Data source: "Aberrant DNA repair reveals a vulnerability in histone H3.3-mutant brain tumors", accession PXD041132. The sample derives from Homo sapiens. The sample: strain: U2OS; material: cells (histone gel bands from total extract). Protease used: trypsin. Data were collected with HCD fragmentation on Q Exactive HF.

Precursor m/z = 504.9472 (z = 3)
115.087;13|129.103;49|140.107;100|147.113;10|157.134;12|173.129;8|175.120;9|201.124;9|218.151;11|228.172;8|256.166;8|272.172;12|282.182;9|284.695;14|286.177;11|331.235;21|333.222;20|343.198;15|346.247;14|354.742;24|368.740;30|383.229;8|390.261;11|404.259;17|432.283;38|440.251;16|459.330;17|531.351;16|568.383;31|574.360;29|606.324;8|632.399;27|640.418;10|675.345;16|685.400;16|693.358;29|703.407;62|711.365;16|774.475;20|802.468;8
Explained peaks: 703.407 is y6; 129.103 is y1-H2O; 693.358 is b7-H2O; 574.360 is y5; 459.330 is y4; 440.251 is b4; 711.365 is b7; 675.345 is b13-NH3++; 343.198 is y6-H2O++; 346.247 is y3; 218.151 is y2; 147.113 is y1; 201.124 is y2-NH3; 802.468 is y7; 606.324 is b6-H2O; 383.229 is b3
Shortlist:
  TPK(prop)GPSSVEDIKAK [50%]